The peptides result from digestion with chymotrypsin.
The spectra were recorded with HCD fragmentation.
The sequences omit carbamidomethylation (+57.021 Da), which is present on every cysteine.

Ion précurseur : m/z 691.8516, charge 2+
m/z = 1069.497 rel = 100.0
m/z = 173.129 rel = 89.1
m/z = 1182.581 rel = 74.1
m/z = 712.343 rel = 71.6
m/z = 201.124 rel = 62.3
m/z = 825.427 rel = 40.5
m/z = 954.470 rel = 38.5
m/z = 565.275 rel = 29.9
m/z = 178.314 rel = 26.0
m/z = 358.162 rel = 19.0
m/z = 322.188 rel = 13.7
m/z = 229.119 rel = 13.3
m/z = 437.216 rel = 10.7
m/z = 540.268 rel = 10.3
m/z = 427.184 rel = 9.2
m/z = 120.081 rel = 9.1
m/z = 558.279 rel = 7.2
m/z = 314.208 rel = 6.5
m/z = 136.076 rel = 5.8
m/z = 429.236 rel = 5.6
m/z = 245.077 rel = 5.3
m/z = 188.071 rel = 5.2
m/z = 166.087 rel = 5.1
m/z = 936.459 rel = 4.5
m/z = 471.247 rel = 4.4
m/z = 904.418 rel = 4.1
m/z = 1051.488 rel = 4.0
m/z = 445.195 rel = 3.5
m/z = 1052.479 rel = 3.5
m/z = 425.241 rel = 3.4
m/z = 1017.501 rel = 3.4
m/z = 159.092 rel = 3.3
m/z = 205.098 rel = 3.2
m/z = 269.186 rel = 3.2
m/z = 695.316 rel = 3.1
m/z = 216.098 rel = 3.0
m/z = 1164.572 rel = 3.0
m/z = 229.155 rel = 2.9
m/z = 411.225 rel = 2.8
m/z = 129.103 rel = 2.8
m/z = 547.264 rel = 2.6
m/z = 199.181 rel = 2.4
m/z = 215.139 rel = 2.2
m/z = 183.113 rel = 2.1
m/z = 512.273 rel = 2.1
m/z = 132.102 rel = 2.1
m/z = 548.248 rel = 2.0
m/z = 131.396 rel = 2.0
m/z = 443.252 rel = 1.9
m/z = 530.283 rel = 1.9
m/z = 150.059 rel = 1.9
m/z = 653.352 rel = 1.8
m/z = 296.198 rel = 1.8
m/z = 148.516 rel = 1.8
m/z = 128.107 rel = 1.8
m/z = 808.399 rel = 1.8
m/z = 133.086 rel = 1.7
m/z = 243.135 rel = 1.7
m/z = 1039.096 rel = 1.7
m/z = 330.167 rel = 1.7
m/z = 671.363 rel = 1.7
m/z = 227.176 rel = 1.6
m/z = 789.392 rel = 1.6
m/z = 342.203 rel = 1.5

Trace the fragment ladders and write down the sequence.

For precursor m/z 691.8516 and charge 2+: neutral mass 1381.689 Da.

y ions read from the C-terminal end; the starting point is water plus a proton (19.018):
y1 166.087: +147.069 = F
y2 322.188: +156.101 = R
y3 437.216: +115.028 = D
y4 565.275: +128.059 = Q
y5 712.343: +147.068 = F
y6 825.427: +113.084 = L/I
y7 954.470: +129.043 = E
y8 1069.497: +115.027 = D
y9 1182.581: +113.084 = L/I
From the end of the y ladder to the whole peptide (MH+): 200.11 = possibly L/I + S, or T + V

In the b series, reading runs from the N-terminus and begins at a proton (1.007):
b2 201.124: +200.117 = possibly L/I + S, or T + V
b3 314.208: +113.084 = L/I
b4 429.236: +115.028 = D
b5 558.279: +129.043 = E
b6 671.363: +113.084 = L/I

From these steps alone: [200.117 Da]LDELFQDRF. L = Leu or Ile.

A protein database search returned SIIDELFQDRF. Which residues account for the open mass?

- SI: calculated 200.116, observed 200.117
The whole peptide comes to 1381.688 Da, against 1381.689 measured.

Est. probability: 99%
Matched peaks: 1069.497 = y8, 173.129 = a2, 1182.581 = y9, 712.343 = y5, 201.124 = b2, 825.427 = y6, 954.470 = y7, 565.275 = y4, 358.162 = IDE internal, 322.188 = y2, 229.119 = ID internal, 437.216 = y3, 540.268 = b5-H2O, 120.081 = F immonium, 558.279 = b5, 314.208 = b3, 429.236 = b4, 245.077 = DE internal, 166.087 = y1, 936.459 = y7-H2O, 471.247 = IIDE internal, 1051.488 = y8-H2O, 1052.479 = y8-NH3, 695.316 = y5-NH3, 1164.572 = y9-H2O, 411.225 = b4-H2O, 547.264 = y4-H2O, 199.181 = II-CO internal, 215.139 = EL-CO internal, 183.113 = b2-H2O, 548.248 = y4-NH3, 530.283 = a5, 653.352 = b6-H2O, 296.198 = b3-H2O, 808.399 = y6-NH3, 243.135 = EL internal, 671.363 = b6, 227.176 = II internal, 342.203 = IID internal